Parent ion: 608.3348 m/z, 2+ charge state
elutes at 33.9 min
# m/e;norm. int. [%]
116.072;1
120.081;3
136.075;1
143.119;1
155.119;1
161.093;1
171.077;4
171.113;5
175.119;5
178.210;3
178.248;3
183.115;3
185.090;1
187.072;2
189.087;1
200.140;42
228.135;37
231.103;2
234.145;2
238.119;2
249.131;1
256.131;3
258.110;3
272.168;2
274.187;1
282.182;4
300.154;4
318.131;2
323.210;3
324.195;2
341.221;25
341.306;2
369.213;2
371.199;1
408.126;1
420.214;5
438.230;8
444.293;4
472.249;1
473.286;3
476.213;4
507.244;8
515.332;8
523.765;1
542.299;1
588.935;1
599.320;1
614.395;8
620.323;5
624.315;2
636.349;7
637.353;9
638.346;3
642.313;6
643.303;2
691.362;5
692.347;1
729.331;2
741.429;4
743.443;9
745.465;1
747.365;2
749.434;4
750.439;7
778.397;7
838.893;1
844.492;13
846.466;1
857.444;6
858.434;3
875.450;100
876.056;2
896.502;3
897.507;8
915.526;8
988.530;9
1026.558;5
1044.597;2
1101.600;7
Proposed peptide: NLIPSALSGESK 0.99
PTMs: none; Elemental formula: C52H90N14O19; Precursor error: +3.6 ppm; Intensity explained: 60%; Protein: Uncharacterized protein (I4F81_000676, A0ACC3BJH8); Location: 113-124; Precursor neutral mass: 1214.655 Da; Order not shown by the fragments: G9-E10, S11-K12
Peak identities: y2 234.145, y4 420.214, y5 507.244, y6 620.323, y7 691.362, y8 778.397, y9 875.450, y9 2+ 438.230, y10 988.530, y11 1101.600, b2 228.135, b3 341.221, y9-H2O 857.444, y9-NH3 858.434, y11-H2O 2+ 542.299, b3-H2O 323.210, b3-NH3 324.195, a2 200.140, precursor-H2O 2+ 599.320, internal GE 187.072, internal PSA-H2O 238.119, internal PSA 256.131, internal IPSA 369.213

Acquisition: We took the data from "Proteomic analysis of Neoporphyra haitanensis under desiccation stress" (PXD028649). Source species: Pyropia haitanensis. Conditions of this sample: material: thalli; treatment: hydrated (control). Digestion: trypsin. Instrument and fragmentation method: Orbitrap Fusion Lumos, HCD.